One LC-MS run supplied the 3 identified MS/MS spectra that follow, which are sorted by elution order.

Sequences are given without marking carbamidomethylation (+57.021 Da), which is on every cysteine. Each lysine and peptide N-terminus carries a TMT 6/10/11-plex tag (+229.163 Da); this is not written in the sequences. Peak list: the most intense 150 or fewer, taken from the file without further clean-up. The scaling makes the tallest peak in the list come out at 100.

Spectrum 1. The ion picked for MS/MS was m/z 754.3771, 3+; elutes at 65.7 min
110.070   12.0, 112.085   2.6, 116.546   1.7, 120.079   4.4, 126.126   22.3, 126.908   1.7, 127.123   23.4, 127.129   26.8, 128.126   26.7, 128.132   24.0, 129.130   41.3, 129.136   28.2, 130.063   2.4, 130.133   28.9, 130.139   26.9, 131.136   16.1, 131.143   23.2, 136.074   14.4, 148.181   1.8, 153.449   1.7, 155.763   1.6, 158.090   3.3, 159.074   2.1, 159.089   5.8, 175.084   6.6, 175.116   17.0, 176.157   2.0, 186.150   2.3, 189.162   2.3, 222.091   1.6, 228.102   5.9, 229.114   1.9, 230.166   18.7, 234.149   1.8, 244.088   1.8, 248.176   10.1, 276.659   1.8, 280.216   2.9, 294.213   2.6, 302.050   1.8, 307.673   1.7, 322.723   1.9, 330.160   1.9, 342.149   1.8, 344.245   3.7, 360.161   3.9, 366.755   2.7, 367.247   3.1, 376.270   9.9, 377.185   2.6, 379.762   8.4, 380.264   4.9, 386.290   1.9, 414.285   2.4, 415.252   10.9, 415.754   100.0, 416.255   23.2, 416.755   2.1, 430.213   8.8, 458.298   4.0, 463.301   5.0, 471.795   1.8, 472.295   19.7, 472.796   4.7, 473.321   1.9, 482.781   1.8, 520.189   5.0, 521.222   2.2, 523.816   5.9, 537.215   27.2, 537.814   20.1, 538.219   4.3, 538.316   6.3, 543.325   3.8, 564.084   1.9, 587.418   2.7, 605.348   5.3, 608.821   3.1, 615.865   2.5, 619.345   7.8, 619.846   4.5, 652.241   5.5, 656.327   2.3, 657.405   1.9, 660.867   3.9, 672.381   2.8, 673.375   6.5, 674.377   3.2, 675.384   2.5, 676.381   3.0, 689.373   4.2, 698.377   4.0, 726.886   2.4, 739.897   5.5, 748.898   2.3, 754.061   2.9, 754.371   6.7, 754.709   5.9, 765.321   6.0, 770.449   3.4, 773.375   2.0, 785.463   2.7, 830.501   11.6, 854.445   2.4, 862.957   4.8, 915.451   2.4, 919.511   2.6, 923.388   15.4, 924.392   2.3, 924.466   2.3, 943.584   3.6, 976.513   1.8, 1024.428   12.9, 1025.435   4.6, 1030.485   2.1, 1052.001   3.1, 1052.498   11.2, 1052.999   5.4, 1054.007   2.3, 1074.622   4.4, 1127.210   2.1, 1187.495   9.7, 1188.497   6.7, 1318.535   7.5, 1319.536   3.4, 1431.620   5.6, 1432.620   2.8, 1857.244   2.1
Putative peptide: KGADIMYTGTLDCW[Oxidation]R, confident, 99%
Mods: oxidation on W14 | Formula: C93[13C]8H159N23[15N]2O29S2 | Neutral mass: 2260.109 Da
Ion assignments:
112.085 → Imm-R-NH3
126.126 → tag reporter
127.123 → tag reporter
127.129 → tag reporter
128.126 → tag reporter
128.132 → tag reporter
129.130 → tag reporter
129.136 → tag reporter
130.133 → tag reporter
130.139 → tag reporter
131.136 → tag reporter
131.143 → tag reporter
136.074 → Imm-Y
158.090 → y1-NH3
159.074 → int. TG
159.089 → Imm-W
175.116 → y1
229.114 → int. DI
230.166 → cleaved tag
244.088 → int. GAD
294.213 → b1 2+
322.723 → b2 2+
330.160 → int. TLD
360.161 → y2-NH3
377.185 → y2
415.754 → b4 2+
416.255 → b4 2+ M+1
416.755 → b4 2+ M+2
472.295 → b5 2+
472.796 → b5 2+ M+1
520.189 → y3-NH3
537.215 → y3
537.814 → b6 2+
538.219 → y3 M+1
538.316 → b6 2+ M+1
587.418 → b1
619.345 → b7 2+
619.846 → b7 2+ M+1
652.241 → y4
660.867 → b8-H2O 2+
689.373 → b9-H2O 2+
698.377 → b9 2+
739.897 → b10-H2O 2+
748.898 → b10 2+
754.371 → precursor 3+
754.709 → precursor 3+ M+1
765.321 → y5
830.501 → b4
854.445 → b12-NH3 2+
862.957 → b12 2+
923.388 → y7
924.392 → y7 M+1
943.584 → b5
1024.428 → y8
1025.435 → y8 M+1
1074.622 → b6
1187.495 → y9
1188.497 → y9 M+1
1318.535 → y10
1319.536 → y10 M+1
1431.620 → y11
1432.620 → y11 M+1

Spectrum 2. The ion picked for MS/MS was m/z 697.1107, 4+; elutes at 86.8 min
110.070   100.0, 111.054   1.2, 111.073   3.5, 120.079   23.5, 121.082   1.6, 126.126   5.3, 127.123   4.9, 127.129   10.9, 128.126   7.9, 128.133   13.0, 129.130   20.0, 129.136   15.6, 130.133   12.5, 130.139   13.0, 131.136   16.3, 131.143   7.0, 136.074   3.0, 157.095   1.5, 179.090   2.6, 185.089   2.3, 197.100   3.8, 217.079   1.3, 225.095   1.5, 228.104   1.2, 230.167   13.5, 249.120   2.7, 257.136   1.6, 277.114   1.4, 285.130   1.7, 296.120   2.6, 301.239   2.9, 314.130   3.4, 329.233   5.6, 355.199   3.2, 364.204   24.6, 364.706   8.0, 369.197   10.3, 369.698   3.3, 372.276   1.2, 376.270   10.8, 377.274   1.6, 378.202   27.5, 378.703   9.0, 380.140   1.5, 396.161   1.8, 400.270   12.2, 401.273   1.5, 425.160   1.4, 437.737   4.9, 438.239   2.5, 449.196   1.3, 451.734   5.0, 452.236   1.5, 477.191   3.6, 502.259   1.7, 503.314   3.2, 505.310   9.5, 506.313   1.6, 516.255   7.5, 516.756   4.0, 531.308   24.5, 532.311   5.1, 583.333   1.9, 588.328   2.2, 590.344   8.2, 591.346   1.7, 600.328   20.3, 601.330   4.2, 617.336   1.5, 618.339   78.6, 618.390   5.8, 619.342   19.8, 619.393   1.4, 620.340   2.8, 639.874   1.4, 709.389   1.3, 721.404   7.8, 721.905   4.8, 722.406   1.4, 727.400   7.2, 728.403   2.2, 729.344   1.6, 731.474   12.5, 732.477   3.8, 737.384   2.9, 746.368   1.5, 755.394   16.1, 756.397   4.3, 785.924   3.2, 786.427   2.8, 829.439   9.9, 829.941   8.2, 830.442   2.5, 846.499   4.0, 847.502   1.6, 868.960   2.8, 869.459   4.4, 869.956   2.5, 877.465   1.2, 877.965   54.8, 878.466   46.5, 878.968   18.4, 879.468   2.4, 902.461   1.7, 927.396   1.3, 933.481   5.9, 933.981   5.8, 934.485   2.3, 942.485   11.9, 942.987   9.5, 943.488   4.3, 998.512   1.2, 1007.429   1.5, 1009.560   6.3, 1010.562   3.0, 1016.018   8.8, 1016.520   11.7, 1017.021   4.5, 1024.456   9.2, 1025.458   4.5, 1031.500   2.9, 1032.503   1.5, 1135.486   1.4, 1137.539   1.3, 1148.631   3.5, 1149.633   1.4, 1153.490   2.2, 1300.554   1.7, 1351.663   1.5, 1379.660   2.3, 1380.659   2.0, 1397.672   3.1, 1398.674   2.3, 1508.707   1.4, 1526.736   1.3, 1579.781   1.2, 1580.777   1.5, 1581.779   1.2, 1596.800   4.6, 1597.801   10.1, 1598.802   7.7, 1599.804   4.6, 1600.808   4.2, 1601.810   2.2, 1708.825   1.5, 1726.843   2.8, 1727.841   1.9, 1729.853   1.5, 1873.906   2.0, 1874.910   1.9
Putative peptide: VAMSHFEPSEYIRYDLLEK, confident, 99%
Mods: only the fixed ones | Formula: C122[13C]8H199N27[15N]2O36S | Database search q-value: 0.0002 | Neutral mass: 2784.414 Da
Ion assignments:
110.070 → Imm-H
111.073 → Imm-H M+1
120.079 → Imm-F
121.082 → Imm-F M+1
126.126 → tag reporter
127.123 → tag reporter
127.129 → tag reporter
128.126 → tag reporter
128.133 → tag reporter
129.130 → tag reporter
129.136 → tag reporter
130.133 → tag reporter
130.139 → tag reporter
131.136 → tag reporter
131.143 → tag reporter
136.074 → Imm-Y
157.095 → int. PS-CO
185.089 → int. PS
197.100 → int. SH-CO
217.079 → int. SE
225.095 → int. SH
230.167 → cleaved tag
249.120 → int. FE-CO
257.136 → int. HF-CO
277.114 → int. FE
285.130 → int. HF
296.120 → int. EPS-H2O
301.239 → a1
314.130 → int. EPS
329.233 → b1
369.197 → b5-H2O 2+
369.698 → b5-H2O 2+ M+1
372.276 → a2
376.270 → y1
377.274 → y1 M+1
378.202 → b5 2+
378.703 → b5 2+ M+1
380.140 → int. SEY
400.270 → b2
401.273 → b2 M+1
451.734 → b6 2+
452.236 → b6 2+ M+1
477.191 → int. PSEY
503.314 → a3
505.310 → y2
506.313 → y2 M+1
516.255 → b7 2+
516.756 → b7 2+ M+1
531.308 → b3
532.311 → b3 M+1
583.333 → y7 2+
590.344 → a4
591.346 → a4 M+1
600.328 → b4-H2O
601.330 → b4-H2O M+1
618.339 → b4
618.390 → y3
619.342 → b4 M+1
619.393 → y3 M+1
620.340 → b4 M+2
639.874 → y8 2+
721.404 → y9 2+
721.905 → y9 2+ M+1
722.406 → y9 2+ M+2
727.400 → a5
728.403 → a5 M+1
731.474 → y4
732.477 → y4 M+1
737.384 → b5-H2O
746.368 → int. PSEYIR
755.394 → b5
756.397 → b5 M+1
785.924 → y10 2+
786.427 → y10 2+ M+1
829.439 → y11 2+
829.941 → y11 2+ M+1
830.442 → y11 2+ M+2
846.499 → y5
847.502 → y5 M+1
868.960 → y12-H2O 2+
869.459 → y12-NH3 2+
869.956 → y12-NH3 2+ M+1
877.965 → y12 2+
878.466 → y12 2+ M+1
878.968 → y12 2+ M+2
879.468 → y12 2+ M+3
902.461 → b6
933.481 → y13-H2O 2+
933.981 → y13-H2O 2+ M+1
934.485 → y13-H2O 2+ M+2
942.485 → y13 2+
942.987 → y13 2+ M+1
943.488 → y13 2+ M+2
1009.560 → y6
1010.562 → y6 M+1
1016.018 → y14 2+
1016.520 → y14 2+ M+1
1017.021 → y14 2+ M+2
1031.500 → b7
1032.503 → b7 M+1
1148.631 → y7-NH3
1149.633 → y7-NH3 M+1

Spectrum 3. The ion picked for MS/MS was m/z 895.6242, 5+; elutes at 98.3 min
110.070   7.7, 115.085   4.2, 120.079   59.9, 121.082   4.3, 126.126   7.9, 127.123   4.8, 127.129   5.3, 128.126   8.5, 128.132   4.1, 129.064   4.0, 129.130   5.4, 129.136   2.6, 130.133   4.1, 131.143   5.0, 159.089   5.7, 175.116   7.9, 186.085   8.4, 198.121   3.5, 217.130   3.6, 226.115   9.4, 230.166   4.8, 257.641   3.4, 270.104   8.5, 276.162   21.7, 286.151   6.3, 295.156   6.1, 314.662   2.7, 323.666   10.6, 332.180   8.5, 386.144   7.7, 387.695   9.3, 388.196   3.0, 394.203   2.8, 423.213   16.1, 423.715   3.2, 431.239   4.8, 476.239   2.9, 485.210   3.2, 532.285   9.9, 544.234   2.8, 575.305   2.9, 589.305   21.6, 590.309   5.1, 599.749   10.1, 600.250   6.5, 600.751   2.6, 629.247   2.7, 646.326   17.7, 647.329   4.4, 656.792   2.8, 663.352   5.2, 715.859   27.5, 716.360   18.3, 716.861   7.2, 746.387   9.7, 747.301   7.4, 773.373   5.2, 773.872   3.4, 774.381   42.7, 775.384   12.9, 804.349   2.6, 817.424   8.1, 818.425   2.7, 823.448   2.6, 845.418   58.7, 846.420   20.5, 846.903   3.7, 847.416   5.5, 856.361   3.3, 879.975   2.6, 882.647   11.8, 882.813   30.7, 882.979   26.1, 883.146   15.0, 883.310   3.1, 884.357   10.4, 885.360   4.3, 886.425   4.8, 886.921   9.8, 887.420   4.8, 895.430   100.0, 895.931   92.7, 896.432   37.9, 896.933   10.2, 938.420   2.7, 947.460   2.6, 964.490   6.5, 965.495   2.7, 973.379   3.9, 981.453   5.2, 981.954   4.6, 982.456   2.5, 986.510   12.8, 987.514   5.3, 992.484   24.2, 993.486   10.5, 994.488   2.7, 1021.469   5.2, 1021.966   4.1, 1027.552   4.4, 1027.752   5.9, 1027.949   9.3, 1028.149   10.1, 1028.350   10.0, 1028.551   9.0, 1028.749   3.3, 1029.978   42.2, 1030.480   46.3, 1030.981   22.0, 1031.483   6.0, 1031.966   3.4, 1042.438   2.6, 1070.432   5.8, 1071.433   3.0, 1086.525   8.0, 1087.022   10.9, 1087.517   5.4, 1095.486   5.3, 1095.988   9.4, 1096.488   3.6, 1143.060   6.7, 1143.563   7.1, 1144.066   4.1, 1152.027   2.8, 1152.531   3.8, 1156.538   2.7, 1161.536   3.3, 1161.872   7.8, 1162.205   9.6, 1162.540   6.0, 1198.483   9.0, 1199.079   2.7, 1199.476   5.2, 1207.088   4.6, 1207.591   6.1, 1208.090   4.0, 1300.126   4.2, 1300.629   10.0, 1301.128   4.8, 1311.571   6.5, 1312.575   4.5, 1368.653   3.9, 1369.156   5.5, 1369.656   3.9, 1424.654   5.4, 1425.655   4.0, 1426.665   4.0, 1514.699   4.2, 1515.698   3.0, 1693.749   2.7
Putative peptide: SNTGGQAFPQCVFDHWQILPGDPFDNSSRPSQVVAETR, confident, 99%
Mods: only the fixed ones | Formula: C193[13C]4H294N55[15N]O62S | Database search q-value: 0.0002 | Neutral mass: 4473.085 Da
Ion assignments:
110.070 → Imm-H
120.079 → Imm-F
121.082 → Imm-F M+1
126.126 → tag reporter
127.123 → tag reporter
127.129 → tag reporter
128.126 → tag reporter
128.132 → tag reporter
129.130 → tag reporter
129.136 → tag reporter
130.133 → tag reporter
131.143 → tag reporter
159.089 → Imm-W
175.116 → y1
186.085 → int. GQ
198.121 → int. PQ-CO
226.115 → int. PQ
230.166 → cleaved tag
270.104 → int. PGD
276.162 → y2
386.144 → int. PQC
431.239 → b2
476.239 → y4
485.210 → int. PQCV
532.285 → b3
575.305 → y5
589.305 → b4
590.309 → b4 M+1
629.247 → int. PGDPFD
646.326 → b5
647.329 → b5 M+1
715.859 → y13 2+
716.360 → y13 2+ M+1
716.861 → y13 2+ M+2
746.387 → a6
747.301 → int. PQCVFD
773.373 → y14 2+
773.872 → y14 2+ M+1
774.381 → b6
775.384 → b6 M+1
817.424 → a7
818.425 → a7 M+1
845.418 → b7
846.420 → b7 M+1
846.903 → y15 2+
886.425 → y16-H2O 2+
886.921 → y16-NH3 2+
887.420 → y16-NH3 2+ M+1
938.420 → b15 2+
964.490 → a8
965.495 → a8 M+1
981.453 → y18 2+
981.954 → y18 2+ M+1
982.456 → y18 2+ M+2
986.510 → y9
987.514 → y9 M+1
992.484 → b8
993.486 → b8 M+1
994.488 → b8 M+2
1021.469 → y19-NH3 2+
1021.966 → y19-NH3 2+ M+1
1029.978 → y19 2+
1030.480 → y19 2+ M+1
1030.981 → y19 2+ M+2
1031.483 → y19 2+ M+3
1086.525 → y20 2+
1087.022 → y20 2+ M+1
1087.517 → y20 2+ M+2
1095.486 → b17 2+
1095.988 → b17 2+ M+1
1096.488 → b17 2+ M+2
1143.060 → y21 2+
1143.563 → y21 2+ M+1
1144.066 → y21 2+ M+2
1152.027 → b18 2+
1152.531 → b18 2+ M+1
1161.536 → y30 3+
1161.872 → y30 3+ M+1
1162.205 → y30 3+ M+2
1162.540 → y30 3+ M+3
1207.088 → y22 2+
1207.591 → y22 2+ M+1
1208.090 → y22 2+ M+2
1300.126 → y23 2+
1300.629 → y23 2+ M+1
1301.128 → y23 2+ M+2
1368.653 → y24 2+
1369.156 → y24 2+ M+1
1369.656 → y24 2+ M+2

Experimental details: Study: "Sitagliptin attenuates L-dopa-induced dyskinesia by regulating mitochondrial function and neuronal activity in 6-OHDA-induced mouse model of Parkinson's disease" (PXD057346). Sample origin: Mus musculus. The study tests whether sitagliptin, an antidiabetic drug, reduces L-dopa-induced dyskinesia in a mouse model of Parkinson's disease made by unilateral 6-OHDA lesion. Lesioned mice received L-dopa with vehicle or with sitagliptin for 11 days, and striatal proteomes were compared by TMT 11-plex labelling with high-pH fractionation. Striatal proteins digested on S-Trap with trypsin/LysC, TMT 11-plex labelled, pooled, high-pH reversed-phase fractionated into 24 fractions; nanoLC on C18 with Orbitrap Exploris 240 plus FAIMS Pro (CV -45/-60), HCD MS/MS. Sample conditions: run type: fraction series; material: striatum; mixed conditions: vehicle + L-dopa and sitagliptin + L-dopa; fraction: fraction 09. Proteins were cut into peptides with trypsin. The instrument was Orbitrap Exploris 240, and the fragmentation method was HCD.